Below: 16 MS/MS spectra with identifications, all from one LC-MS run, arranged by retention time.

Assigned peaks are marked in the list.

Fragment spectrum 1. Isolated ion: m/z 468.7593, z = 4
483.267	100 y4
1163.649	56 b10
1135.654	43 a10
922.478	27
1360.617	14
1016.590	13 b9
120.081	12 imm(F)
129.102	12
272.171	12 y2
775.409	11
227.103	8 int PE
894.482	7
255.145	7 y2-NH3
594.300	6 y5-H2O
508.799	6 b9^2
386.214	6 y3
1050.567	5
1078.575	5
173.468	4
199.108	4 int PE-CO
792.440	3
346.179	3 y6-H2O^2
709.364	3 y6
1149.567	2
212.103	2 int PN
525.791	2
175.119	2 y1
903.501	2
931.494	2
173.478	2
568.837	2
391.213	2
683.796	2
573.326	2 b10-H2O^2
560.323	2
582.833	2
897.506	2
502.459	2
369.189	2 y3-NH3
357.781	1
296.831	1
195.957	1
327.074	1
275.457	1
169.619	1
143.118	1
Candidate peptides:
* LKFEIRATGFPEPNPR [very likely, 90%]
Monoisotopic mass: 1871.0054 Da
Backbone bonds with an ion: 6 of 15
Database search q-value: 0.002
Taxon: Homo sapiens

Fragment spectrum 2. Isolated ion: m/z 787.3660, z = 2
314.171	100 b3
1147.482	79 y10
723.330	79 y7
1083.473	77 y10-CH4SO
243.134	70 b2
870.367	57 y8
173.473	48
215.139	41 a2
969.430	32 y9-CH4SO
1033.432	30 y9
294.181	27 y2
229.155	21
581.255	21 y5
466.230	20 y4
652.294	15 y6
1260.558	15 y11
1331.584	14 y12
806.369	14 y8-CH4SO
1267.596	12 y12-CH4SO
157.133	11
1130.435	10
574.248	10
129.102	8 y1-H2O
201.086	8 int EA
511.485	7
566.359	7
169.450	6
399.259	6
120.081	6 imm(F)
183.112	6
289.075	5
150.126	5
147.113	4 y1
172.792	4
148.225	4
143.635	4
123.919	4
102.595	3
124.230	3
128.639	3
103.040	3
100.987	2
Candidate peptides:
* LEAINYM[Oxidation]AADGDFK [near certain, 99%]
Monoisotopic mass: 1572.7130 Da
Backbone bonds with an ion: 11 of 13
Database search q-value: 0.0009
Taxon: Homo sapiens

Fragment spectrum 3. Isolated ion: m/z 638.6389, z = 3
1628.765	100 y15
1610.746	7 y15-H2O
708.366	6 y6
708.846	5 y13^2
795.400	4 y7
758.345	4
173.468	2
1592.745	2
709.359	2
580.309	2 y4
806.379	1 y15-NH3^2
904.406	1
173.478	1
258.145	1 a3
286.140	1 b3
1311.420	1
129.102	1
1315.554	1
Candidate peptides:
* DGIPDRFSGSSSGAERYL [very likely, 90%]
Monoisotopic mass: 1912.8915 Da
Backbone bonds with an ion: 5 of 17
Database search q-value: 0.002
Taxon: Homo sapiens

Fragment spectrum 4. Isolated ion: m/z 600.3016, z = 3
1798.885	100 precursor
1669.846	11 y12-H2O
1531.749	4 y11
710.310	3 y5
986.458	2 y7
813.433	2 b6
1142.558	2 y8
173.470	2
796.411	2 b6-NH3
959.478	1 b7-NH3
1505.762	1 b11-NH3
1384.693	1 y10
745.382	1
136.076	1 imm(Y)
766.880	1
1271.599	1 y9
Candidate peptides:
* [Gln->pyro-Glu]-QRFLERYIYNREE [near certain, 99%]
Monoisotopic mass: 1797.8798 Da
Backbone bonds with an ion: 6 of 12
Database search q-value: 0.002
Taxon: Homo sapiens

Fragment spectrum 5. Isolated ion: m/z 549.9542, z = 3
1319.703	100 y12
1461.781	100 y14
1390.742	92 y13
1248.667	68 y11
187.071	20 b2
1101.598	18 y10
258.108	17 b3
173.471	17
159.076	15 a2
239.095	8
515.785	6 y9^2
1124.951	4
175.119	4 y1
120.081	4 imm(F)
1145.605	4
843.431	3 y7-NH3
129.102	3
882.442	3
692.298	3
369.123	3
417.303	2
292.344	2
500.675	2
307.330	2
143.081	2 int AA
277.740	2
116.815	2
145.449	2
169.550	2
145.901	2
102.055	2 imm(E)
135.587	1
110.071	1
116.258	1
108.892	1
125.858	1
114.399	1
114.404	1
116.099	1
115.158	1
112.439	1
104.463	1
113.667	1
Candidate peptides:
* DAAAAFAGLSREEALR [very likely, 90%]
Monoisotopic mass: 1646.8376 Da
Backbone bonds with an ion: 7 of 15
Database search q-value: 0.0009
Taxon: Homo sapiens

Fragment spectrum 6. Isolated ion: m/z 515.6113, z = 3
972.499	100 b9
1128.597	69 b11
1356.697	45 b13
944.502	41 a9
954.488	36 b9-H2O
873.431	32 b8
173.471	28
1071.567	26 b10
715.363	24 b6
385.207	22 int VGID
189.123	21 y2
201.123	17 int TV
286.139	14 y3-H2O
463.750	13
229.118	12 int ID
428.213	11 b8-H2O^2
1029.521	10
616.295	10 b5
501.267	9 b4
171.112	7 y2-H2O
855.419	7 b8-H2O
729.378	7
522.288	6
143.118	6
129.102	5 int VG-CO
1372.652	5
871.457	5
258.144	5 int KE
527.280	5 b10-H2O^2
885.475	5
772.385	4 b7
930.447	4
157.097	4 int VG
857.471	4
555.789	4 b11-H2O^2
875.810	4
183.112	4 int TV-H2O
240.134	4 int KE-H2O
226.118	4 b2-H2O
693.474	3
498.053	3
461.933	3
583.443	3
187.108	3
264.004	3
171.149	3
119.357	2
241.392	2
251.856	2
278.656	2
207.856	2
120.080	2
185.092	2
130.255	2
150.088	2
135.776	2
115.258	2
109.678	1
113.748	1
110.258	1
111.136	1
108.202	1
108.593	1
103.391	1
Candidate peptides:
* DKKEDVGTVVGIDLG [near certain, 99%]
Monoisotopic mass: 1543.8094 Da
Backbone bonds with an ion: 9 of 14
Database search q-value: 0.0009
Taxon: Homo sapiens

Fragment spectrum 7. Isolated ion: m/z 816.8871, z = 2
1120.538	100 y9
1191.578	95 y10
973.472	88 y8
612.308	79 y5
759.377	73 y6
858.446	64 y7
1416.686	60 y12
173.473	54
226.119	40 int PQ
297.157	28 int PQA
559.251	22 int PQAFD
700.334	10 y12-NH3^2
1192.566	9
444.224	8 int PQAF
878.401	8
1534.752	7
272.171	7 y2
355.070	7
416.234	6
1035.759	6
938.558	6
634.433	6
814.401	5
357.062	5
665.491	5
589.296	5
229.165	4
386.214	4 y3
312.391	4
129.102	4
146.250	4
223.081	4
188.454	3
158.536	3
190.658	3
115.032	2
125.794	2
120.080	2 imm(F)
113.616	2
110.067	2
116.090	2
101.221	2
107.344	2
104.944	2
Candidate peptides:
* SEPQAFDVFPENPR [near certain, 99%]
Monoisotopic mass: 1631.7580 Da
Backbone bonds with an ion: 9 of 13
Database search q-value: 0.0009
Taxon: Homo sapiens

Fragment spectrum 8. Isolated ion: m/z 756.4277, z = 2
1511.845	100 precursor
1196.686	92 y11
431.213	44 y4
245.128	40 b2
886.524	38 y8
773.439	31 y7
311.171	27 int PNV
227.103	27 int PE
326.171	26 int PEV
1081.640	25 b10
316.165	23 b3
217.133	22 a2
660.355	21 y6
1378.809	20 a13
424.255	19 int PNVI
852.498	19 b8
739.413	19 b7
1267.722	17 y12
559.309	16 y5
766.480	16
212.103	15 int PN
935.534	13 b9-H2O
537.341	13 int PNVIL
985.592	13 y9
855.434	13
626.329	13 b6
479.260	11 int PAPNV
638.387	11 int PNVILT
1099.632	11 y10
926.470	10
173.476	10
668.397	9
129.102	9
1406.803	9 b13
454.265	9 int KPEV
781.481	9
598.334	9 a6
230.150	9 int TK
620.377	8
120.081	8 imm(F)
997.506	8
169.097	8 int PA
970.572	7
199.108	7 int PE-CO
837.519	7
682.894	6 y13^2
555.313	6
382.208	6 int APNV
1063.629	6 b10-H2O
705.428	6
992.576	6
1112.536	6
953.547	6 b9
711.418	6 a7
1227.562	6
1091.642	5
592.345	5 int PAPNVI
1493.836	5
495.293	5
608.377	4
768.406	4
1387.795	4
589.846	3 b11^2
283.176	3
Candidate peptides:
* FPAPNVILTKPEVS [near certain, 99%]
Monoisotopic mass: 1510.8395 Da
Backbone bonds with an ion: 12 of 13
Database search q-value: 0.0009
Taxon: Homo sapiens

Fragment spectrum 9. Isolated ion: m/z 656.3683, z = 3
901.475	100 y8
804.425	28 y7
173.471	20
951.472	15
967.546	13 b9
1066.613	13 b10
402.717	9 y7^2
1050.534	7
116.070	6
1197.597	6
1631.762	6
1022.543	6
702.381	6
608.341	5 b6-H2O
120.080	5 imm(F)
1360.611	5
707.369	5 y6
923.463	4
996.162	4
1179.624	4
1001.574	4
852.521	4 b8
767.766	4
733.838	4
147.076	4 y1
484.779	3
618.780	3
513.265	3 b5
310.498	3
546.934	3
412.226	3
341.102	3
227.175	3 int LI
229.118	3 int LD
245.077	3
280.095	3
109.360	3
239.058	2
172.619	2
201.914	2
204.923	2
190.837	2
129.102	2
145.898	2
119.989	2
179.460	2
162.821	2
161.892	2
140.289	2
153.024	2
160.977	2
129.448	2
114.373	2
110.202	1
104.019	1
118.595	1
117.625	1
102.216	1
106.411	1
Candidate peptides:
* APDKTLILDVPPGVEKFQ [very likely, 90%]
Monoisotopic mass: 1966.0775 Da
Backbone bonds with an ion: 7 of 17
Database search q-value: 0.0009
Taxon: Homo sapiens

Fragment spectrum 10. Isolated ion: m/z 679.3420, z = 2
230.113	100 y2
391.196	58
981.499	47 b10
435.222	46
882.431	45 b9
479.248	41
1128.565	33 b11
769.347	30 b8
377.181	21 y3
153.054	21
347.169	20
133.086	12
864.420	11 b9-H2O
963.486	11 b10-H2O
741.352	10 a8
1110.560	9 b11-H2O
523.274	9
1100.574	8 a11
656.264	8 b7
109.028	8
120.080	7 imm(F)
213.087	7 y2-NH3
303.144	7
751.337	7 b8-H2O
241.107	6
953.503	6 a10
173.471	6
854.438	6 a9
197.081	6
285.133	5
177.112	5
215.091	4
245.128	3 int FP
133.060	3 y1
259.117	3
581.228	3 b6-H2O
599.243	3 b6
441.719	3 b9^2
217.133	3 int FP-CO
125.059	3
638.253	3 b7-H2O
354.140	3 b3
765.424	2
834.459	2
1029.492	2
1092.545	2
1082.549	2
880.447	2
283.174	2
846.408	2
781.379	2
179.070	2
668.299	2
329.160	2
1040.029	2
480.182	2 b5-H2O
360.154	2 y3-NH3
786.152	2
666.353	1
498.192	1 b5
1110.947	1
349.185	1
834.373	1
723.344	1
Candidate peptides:
* TDHGSTGILVFPN [near certain, 99%]
Monoisotopic mass: 1356.6674 Da
Backbone bonds with an ion: 9 of 12
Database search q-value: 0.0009
Taxon: Homo sapiens

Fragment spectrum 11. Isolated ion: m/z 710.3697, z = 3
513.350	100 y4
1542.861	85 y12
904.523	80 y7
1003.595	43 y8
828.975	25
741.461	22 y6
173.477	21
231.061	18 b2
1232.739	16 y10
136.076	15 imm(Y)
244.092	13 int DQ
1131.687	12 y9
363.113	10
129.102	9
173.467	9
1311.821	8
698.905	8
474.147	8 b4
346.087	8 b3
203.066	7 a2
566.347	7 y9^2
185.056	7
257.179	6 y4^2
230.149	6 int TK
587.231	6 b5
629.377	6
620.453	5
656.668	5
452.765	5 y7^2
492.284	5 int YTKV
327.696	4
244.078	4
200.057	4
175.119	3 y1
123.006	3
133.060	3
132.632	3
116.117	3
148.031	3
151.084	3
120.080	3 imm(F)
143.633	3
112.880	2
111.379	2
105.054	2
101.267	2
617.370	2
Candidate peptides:
* DDDQLFYTKVYIDPLKR [near certain, 99%]
Monoisotopic mass: 2128.0841 Da
Backbone bonds with an ion: 11 of 16
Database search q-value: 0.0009
Taxon: Homo sapiens

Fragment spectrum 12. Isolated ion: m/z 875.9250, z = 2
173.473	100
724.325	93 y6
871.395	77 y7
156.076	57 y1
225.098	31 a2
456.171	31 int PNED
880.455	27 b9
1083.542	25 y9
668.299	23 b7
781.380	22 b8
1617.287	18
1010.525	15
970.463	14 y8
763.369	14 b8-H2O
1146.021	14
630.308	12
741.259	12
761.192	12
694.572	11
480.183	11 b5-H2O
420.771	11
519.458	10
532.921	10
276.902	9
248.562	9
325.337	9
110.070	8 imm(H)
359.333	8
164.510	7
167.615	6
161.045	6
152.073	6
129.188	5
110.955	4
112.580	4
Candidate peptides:
* DHGSTGILVFPNEDLH [very likely, 90%]
Monoisotopic mass: 1749.8322 Da
Backbone bonds with an ion: 5 of 15
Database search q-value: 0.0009
Taxon: Homo sapiens

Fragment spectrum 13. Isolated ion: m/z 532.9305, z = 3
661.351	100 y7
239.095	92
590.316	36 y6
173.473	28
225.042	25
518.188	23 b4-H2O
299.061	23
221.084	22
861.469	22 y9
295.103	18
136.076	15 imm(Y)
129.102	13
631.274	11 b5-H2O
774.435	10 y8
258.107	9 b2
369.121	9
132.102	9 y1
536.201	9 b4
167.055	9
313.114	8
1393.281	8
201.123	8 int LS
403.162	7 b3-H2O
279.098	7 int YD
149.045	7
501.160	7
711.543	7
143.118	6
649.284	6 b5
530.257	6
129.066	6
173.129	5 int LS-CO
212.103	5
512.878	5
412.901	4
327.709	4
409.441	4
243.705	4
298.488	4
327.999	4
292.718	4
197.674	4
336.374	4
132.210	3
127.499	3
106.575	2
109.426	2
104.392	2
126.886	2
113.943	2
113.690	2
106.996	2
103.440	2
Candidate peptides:
* EQYDLSSLAKSEGGL [near certain, 99%]
Monoisotopic mass: 1595.7679 Da
Backbone bonds with an ion: 8 of 14
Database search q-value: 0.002
Taxon: Homo sapiens

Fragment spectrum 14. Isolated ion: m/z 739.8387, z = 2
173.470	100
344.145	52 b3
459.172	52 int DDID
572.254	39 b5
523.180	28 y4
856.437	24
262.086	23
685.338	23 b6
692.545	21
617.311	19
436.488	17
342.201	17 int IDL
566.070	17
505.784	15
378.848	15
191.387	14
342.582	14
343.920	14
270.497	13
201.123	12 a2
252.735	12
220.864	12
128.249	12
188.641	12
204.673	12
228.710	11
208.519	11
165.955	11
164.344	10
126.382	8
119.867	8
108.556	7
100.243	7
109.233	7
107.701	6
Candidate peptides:
* IDDIDLISANM[Oxidation]EN [very likely, 90%]
Monoisotopic mass: 1477.6606 Da
Backbone bonds with an ion: 4 of 12
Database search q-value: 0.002
Taxon: Homo sapiens

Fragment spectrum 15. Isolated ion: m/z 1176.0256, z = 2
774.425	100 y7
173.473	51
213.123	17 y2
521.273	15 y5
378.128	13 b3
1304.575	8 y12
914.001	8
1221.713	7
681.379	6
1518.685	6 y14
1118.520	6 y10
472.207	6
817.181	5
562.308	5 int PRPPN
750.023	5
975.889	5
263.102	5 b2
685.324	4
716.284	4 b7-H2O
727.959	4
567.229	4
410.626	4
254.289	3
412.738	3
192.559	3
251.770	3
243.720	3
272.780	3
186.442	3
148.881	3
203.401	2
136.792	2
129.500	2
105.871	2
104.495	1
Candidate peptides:
* DFDLGDAVVDGENDDPRPPNPP [very likely, 90%]
Monoisotopic mass: 2350.0349 Da
Backbone bonds with an ion: 8 of 21
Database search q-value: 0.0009
Taxon: Homo sapiens

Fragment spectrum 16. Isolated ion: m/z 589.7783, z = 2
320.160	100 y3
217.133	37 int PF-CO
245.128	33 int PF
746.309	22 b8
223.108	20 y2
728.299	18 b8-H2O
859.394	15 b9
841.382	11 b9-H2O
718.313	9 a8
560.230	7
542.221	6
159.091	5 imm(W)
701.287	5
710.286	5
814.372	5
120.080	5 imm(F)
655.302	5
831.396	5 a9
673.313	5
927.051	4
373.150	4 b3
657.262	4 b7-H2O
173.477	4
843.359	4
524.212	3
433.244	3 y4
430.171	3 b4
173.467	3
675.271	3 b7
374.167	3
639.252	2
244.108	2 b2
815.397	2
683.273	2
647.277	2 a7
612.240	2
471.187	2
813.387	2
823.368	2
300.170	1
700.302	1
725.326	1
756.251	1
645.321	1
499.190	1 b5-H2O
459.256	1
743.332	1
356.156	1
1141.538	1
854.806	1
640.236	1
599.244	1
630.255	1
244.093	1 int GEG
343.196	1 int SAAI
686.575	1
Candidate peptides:
* WGEGSSAAIPFG [near certain, 99%]
Monoisotopic mass: 1177.5404 Da
Backbone bonds with an ion: 7 of 11
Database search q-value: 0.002
Taxon: Homo sapiens

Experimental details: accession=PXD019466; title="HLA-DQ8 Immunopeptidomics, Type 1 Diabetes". Source species: Homo sapiens. Peptides presented by HLA-DQ8 were immunopurified from one EBV-transformed B lymphoblastoid cell line to identify linear, spliced and modified peptides. The design is a single sample split into HPLC fractions, with no comparison between conditions. Sample details: material: B lymphoblastoid cells (EBV-transformed), HLA-DQ8 immunopurified peptides; extract: anti-HLA-DQ immunoaffinity, acid elution. The workflow contained no protease digestion step. The mass spectrometer was Orbitrap Fusion.